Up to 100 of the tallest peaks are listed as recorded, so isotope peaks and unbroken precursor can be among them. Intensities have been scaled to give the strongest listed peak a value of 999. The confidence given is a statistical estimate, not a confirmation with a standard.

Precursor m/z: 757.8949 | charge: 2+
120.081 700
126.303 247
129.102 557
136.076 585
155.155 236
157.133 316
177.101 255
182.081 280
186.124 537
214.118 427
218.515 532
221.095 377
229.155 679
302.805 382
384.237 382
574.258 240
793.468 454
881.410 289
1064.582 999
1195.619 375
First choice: LNRLPAAGVGDMVMA [very likely, 90%]
Mods: none
Formula: C64H111N19O19S2
Precursor mass error: +0.5 ppm
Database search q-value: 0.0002
Measured neutral mass: 1513.775 Da
Residues whose order the peaks leave open: L1-R3, L4-G8, V9-D11, M14-A15
Ions assigned: int(GVG) at 214.118 | y2 at 221.095 | b3 at 384.237 | b8 at 793.468 | b11 at 1064.582 | b12 at 1195.619

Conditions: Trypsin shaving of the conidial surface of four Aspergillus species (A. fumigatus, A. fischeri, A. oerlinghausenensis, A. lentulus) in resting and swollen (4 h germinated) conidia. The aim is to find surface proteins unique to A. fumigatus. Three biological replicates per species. Conditions of this sample: material: conidial surface peptides (trypsin shaving); medium: potato dextrose agar. Enzyme: trypsin. Instrument used: Q Exactive HF.